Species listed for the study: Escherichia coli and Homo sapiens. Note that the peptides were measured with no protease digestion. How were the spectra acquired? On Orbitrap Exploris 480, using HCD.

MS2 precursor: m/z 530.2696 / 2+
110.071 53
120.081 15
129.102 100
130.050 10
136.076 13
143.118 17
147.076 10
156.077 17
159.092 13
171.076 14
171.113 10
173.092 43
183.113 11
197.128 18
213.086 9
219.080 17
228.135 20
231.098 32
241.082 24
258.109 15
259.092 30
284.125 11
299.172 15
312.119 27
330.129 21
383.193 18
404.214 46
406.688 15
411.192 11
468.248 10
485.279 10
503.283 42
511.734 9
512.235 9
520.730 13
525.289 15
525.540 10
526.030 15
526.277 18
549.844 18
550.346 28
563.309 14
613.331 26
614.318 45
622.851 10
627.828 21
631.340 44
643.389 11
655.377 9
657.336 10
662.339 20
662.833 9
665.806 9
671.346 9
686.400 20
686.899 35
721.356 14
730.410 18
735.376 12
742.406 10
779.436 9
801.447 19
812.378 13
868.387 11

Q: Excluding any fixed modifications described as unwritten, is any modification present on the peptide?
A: No, there is none to report.

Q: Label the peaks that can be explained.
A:
| m/z | ion |
|---|---|
| 147.076 | y1 |
| 404.214 | y3 |
| 503.283 | y4 |
| 631.340 | y5 |
| 730.410 | y6 |
| 801.447 | y7 |
| 259.092 | b2 |
| 330.129 | b3 |
| 130.050 | y1-NH3 |
| 258.109 | y2-H2O |
| 613.331 | y5-H2O |
| 614.318 | y5-NH3 |
| 241.082 | b2-H2O |
| 312.119 | b3-H2O |
| 411.192 | b4-H2O |
| 231.098 | a2 |
| 299.172 | internal AVQ |

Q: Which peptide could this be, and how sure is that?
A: EEAVQVKEQ, confident

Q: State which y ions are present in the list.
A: y1, y3, y4, y5, y6 and y7.

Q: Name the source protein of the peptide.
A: 26S proteasome non-ATPase regulatory subunit 11 (PSMD11, O00231, Homo sapiens), residues 40 to 48.